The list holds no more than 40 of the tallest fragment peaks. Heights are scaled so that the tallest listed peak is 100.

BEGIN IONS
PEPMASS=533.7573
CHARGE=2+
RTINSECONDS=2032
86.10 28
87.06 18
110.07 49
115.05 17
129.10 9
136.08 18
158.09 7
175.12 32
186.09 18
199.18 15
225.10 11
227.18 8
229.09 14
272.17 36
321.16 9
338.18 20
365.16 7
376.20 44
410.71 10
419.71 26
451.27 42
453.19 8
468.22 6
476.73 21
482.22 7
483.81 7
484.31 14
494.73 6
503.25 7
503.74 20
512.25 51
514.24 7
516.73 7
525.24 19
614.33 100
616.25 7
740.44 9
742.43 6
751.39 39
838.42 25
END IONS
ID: (carb)-ANSHYLYR
Reliability: 0.99
Modified residues: carbamylation on the N-terminus
Chemical formula: C47H67N15O14
Precursor error: +0.8 ppm
Intensity explained: 71%
Neutral mass: 1065.500 Da
Assigned peaks: 86.10: imm L/I; 87.06: a1; 110.07: imm H; 115.05: b1; 136.08: imm Y; 158.09: y1-NH3; 175.12: y1; 225.10: int. SH; 229.09: b2; 321.16: y2-NH3; 338.18: y2; 376.20: y5(2+); 410.71: y6-H2O(2+); 419.71: y6(2+); 451.27: y3; 453.19: b4; 468.22: y7-NH3(2+); 476.73: y7(2+); 525.24: prec-NH3(2+); 614.33: y4; 616.25: b5; 751.39: y5; 838.42: y6

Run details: Organism: Homo sapiens. Conditions of this sample: strain: U2OS; treatment: hydroxyurea; time: 2 h; extract: His10-SUMO-2 conjugate purification (denaturing). Digestion: trypsin. Fragment ions were generated by HCD.